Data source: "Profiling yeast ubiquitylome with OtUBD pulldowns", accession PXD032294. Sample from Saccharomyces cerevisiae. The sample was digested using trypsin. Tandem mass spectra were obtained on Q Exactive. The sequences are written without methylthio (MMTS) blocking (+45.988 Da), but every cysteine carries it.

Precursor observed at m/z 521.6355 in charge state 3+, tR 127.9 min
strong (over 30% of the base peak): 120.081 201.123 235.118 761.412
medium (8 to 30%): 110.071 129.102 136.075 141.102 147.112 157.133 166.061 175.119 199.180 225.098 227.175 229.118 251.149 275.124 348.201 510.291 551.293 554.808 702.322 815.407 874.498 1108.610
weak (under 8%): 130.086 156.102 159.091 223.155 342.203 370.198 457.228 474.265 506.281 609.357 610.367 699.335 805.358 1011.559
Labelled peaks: 110.071 = imm H; 175.119 = y(1); 199.180 = internal IL-CO; 201.123 = a(2); 223.155 = internal HL-CO; 227.175 = internal IL; 229.118 = b(2); 235.118 = internal PH; 251.149 = internal HL; 342.203 = b(3); 348.201 = internal IPH; 506.281 = y(9)²⁺; 554.808 = y(10)²⁺; 761.412 = y(7); 874.498 = y(8); 1011.559 = y(9); 1108.610 = y(10)
Possible peptides:
1) DILIPHLPSTSLTR, 99%
Monoisotopic mass: 1561.8828 Da | Backbone bonds with an ion: 7 of 13 | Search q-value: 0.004 | Specificity: one end was not made by the enzyme | Order not fixed by the main ion series: D1-I2, P8-T13